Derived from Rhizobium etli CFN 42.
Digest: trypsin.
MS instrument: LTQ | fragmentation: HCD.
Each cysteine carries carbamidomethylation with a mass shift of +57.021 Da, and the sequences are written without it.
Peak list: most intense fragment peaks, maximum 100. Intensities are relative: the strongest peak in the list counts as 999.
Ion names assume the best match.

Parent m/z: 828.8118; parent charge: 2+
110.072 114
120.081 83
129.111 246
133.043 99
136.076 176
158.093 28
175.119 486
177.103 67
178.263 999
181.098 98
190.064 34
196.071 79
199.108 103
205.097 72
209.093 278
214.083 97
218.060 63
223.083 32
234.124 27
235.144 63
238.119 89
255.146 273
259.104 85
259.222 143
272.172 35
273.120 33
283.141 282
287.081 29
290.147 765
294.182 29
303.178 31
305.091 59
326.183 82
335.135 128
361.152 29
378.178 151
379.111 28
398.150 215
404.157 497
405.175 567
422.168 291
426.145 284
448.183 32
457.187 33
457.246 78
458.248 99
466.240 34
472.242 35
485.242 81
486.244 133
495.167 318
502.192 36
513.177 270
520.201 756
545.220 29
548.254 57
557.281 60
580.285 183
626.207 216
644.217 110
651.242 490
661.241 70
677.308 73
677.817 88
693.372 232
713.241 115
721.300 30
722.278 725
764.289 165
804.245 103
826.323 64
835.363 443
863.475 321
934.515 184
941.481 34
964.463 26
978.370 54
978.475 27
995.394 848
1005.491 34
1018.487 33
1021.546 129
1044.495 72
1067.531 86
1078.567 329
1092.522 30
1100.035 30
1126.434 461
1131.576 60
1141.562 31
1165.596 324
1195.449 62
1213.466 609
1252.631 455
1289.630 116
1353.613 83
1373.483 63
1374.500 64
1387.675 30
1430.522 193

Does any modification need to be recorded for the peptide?
Yes (deamidation on N11).

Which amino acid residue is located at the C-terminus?
Arginine, written R.

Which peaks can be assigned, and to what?
133.043: C(cam) immonium, 158.093: y1-NH3, 175.119: y1, 190.064: int GC-CO, 199.108: a2, 209.093: b2-H2O, 218.060: int GC, 273.120: y2-NH3, 287.081: int GCS-H2O, 290.147: y2, 305.091: int GCS, 379.111: int CSM, 405.175: y3, 426.145: b4-H2O, 502.192: y4-H2O, 513.177: b5-H2O, 520.201: y4, 644.217: b6-H2O, 651.242: y5, 722.278: y6, 764.289: y13++, 804.245: b7-H2O, 835.363: y7, 978.370: y8-NH3, 995.394: y8, 1126.434: y9, 1195.449: y10-H2O, 1213.466: y10, 1430.522: y12

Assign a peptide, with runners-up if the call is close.
1) EPGCSMCLAMN[+0.9840]DDR, 0.99

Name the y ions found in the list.
y1, y2, y3, y4, y5, y6, y7, y8, y9, y10, y12 and y13.

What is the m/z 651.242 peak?
The signal at m/z 651.242 is annotated y5: the last 5 residues (MNDDR), charge 1+.

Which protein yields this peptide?
3-isopropylmalate dehydratase large subunit (leuC, Q2K376), residues 407 to 420.

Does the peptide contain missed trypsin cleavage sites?
No, none.